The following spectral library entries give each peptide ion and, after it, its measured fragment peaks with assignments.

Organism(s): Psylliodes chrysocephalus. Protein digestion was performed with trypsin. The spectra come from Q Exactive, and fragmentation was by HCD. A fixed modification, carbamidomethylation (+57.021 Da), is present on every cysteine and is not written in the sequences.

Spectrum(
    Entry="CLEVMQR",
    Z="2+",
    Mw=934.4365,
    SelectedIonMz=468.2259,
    peaks=[(70.066,0.06),(72.081,0.15,"Imm-V"),(84.081,0.08),(86.097,0.27,"Imm-L/I"),(88.040,0.04),(102.055,0.05,"Imm-E"),(104.053,0.04,"Imm-M"),(110.071,0.08),(120.081,0.10),(129.102,0.15),(130.086,0.04),(133.043,0.21,"a1"),(136.076,0.12),(141.066,0.04),(143.118,0.26),(147.112,0.06),(155.118,0.07),(159.113,0.05),(161.038,0.04),(169.061,0.04),(171.113,0.07),(175.119,0.17,"y1"),(177.102,0.06),(183.112,0.10),(186.088,0.04),(198.088,0.03),(200.139,0.11),(201.124,0.03),(203.120,0.03),(205.097,0.04),(215.139,0.04),(229.099,0.15),(235.144,0.05),(243.108,0.02),(246.127,1.00,"a2"),(246.153,0.04),(246.180,0.03),(257.096,0.05),(269.126,0.08),(274.121,0.20,"b2"),(286.151,0.03,"y2-NH3"),(297.155,0.02),(303.177,0.06,"y2"),(330.166,0.09),(331.197,0.04),(365.686,0.05),(372.224,0.04),(383.204,0.10),(386.138,0.03),(389.742,0.14),(403.164,0.13,"b3"),(434.218,0.19,"y3"),(459.217,0.08,"precursor-H2O++"),(459.738,0.08),(522.269,0.06),(533.286,0.25,"y4"),(595.283,0.06),(638.361,0.03),(644.312,0.05,"y5-H2O"),(659.329,0.02),(662.329,0.54,"y5"),(707.359,0.03),(765.406,0.06),(775.415,0.07,"y6")]
)
Confidence in the match: firm, 99%

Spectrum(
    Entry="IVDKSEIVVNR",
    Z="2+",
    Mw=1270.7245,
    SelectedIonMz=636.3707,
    peaks=[(90.714,0.03),(90.720,0.03),(101.147,0.02),(110.072,0.07),(120.081,0.10),(129.091,0.02),(129.102,0.66),(130.087,0.02),(136.075,0.08),(147.113,0.16),(175.119,0.18,"y1"),(185.165,0.79,"a2"),(209.093,0.03),(213.160,0.29,"b2"),(226.119,0.32),(244.129,0.46,"int DK"),(260.195,0.03),(272.135,0.02,"y2-NH3"),(289.161,0.09,"y2"),(291.144,0.09),(305.079,0.03),(310.175,0.07,"b3-H2O"),(313.155,0.02),(328.187,0.19,"b3"),(332.233,0.03),(343.198,0.02,"int VDK"),(362.182,0.03),(376.116,0.13),(377.118,0.13),(388.229,0.16,"y3"),(426.198,0.02),(456.278,0.08,"b4"),(463.776,0.03,"y8-H2O++"),(472.780,0.33,"y8++"),(487.297,0.25,"y4"),(490.204,0.02),(521.282,0.09,"y9-H2O++"),(530.293,0.54,"y9++"),(543.314,0.09,"b5"),(563.286,0.02),(570.819,0.03,"y10-H2O++"),(571.316,0.07,"y10-NH3++"),(572.311,0.54),(573.306,0.11),(579.829,0.37,"y10++"),(600.384,0.25,"y5"),(627.371,0.14,"precursor-H2O++"),(627.843,0.14),(654.340,0.03,"b6-H2O"),(672.354,0.09,"b6"),(683.372,0.04),(729.424,0.30,"y6"),(782.438,0.07),(798.451,0.02,"y7-H2O"),(816.458,1.00,"y7"),(816.634,0.03),(883.482,0.04),(944.554,0.15,"y8"),(945.541,0.04),(954.520,0.06),(1041.561,0.02,"y9-H2O"),(1042.543,0.02,"y9-NH3"),(1059.581,0.59,"y9"),(1158.632,0.04)]
)
Confidence in the match: firm, 99%

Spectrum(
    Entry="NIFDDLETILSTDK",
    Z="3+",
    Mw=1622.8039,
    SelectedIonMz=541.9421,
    peaks=[(115.982,0.02),(120.081,0.39,"Imm-F"),(129.103,0.12,"y1-H2O"),(141.102,0.06),(147.113,0.10,"y1"),(155.118,0.13),(183.113,0.15,"int LS-H2O"),(187.144,0.21,"int TI-CO"),(199.180,0.05),(200.139,1.00,"a2"),(201.125,0.09,"int LS"),(215.139,0.10,"int TI"),(217.099,0.04,"y4-NH3++"),(228.134,0.32,"b2"),(229.117,0.03,"int DL"),(233.165,0.05),(235.109,0.04,"int FD-CO"),(262.139,0.17,"y2"),(263.103,0.10,"int FD"),(271.142,0.02),(305.086,0.03),(305.125,0.12),(330.178,0.03),(363.187,0.20,"y3"),(375.203,0.05,"b3"),(378.131,0.29,"int FDD"),(417.200,0.04,"int LSTD"),(450.219,0.56,"y4"),(491.217,0.05,"int IFDD"),(524.260,0.03),(545.292,0.03,"y5-H2O"),(563.303,0.85,"y5"),(573.330,0.04),(574.237,0.03),(588.234,0.04,"b5-NH3"),(605.257,0.15,"b5"),(673.319,0.03),(676.394,0.22,"y6"),(690.349,0.05,"a6"),(691.333,0.05),(701.314,0.03,"b6-NH3"),(703.297,0.03),(718.337,0.04,"b6"),(755.743,0.03),(777.434,0.35,"y7"),(888.470,0.13,"y8-H2O"),(906.472,0.10,"y8"),(948.424,0.03,"b8"),(1116.562,0.03),(1134.591,0.03,"y10")]
)
Confidence in the match: firm, 99%

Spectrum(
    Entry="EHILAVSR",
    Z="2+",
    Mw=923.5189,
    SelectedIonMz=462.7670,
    peaks=[(70.066,0.02),(72.082,0.08,"Imm-V"),(73.156,0.01),(80.163,0.02),(84.045,0.01,"Imm-E-H2O"),(84.082,0.03),(86.097,0.15,"Imm-L/I"),(101.071,0.06),(110.071,0.11,"Imm-H"),(120.081,0.02),(129.102,0.07),(136.076,0.16),(157.133,0.02,"int LA-CO"),(158.093,0.02,"y1-NH3"),(166.061,0.07),(175.119,0.13,"y1"),(185.129,0.03,"int LA"),(201.123,0.05),(221.104,0.28),(223.155,0.07,"int HI-CO"),(229.120,0.02),(239.114,0.08,"a2"),(245.124,0.05,"y2-NH3"),(249.068,0.02),(249.098,1.00,"b2-H2O"),(250.077,0.10),(251.150,0.06,"int HI"),(262.151,0.10,"y2"),(267.109,0.97,"b2"),(267.134,0.02),(334.187,0.06),(343.202,0.03),(349.151,0.03),(361.221,0.13,"y3"),(362.181,0.31,"b3-H2O"),(380.193,0.35,"b3"),(398.245,0.25,"y7++"),(405.717,0.02),(414.238,0.13),(432.256,0.44,"y4"),(445.250,0.02),(447.269,0.02),(453.760,0.28,"precursor-H2O++"),(475.269,0.04,"b4-H2O"),(476.280,0.08),(545.340,0.90,"y5"),(545.414,0.01),(575.350,0.03),(658.424,0.66,"y6"),(760.440,0.02)]
)
Confidence in the match: firm, 99%

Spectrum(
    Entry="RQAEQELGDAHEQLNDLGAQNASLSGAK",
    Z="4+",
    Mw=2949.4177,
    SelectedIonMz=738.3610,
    peaks=[(260.198,0.04),(275.172,0.05,"y3"),(335.137,0.04),(361.199,0.16),(361.245,0.05),(362.202,0.40,"y4"),(371.676,0.06,"b6++"),(394.174,0.06),(428.220,0.04,"b7++"),(429.225,0.06,"y9-H2O++"),(438.235,0.05,"y9++"),(475.285,0.06,"y5"),(485.247,0.06,"b4"),(493.224,0.10),(562.320,0.24,"y6"),(592.295,0.10),(599.314,0.05),(608.317,0.05),(612.283,0.07,"b16+++"),(613.306,0.06,"b5"),(618.294,0.04,"b11++"),(632.398,0.04),(633.356,0.20,"y7"),(669.318,0.04),(674.302,0.08,"b12-NH3++"),(682.814,0.06,"b12++"),(716.337,0.11),(720.346,0.05),(728.898,0.05),(729.354,0.10),(733.860,0.05,"precursor-H2O++++"),(734.114,0.04,"precursor-NH3++++"),(742.347,0.18,"b6"),(746.842,0.25,"b13++"),(747.402,0.38,"y8"),(797.047,0.06,"b22+++"),(803.382,0.20,"b14++"),(843.417,0.04),(850.392,0.07),(855.426,0.05,"b7"),(858.432,0.16,"y17++"),(860.410,0.15,"b15++"),(875.455,0.22,"y9"),(886.424,0.04),(909.411,0.12,"b16-NH3++"),(917.920,1.00,"b16++"),(946.494,0.08,"y10"),(960.464,0.05),(974.464,0.14,"b17++"),(979.435,0.08),(980.412,0.10),(982.396,0.04),(986.490,0.11,"y11-NH3"),(992.493,0.06),(993.974,0.05,"b18-H2O++"),(1002.974,0.31,"b18++"),(1003.493,0.54),(1004.510,0.17),(1027.483,0.08,"b9"),(1038.492,0.12,"b19++"),(1098.516,0.05,"b10"),(1114.573,0.05),(1142.513,0.05),(1215.618,0.04)]
)
Confidence in the match: firm, 99%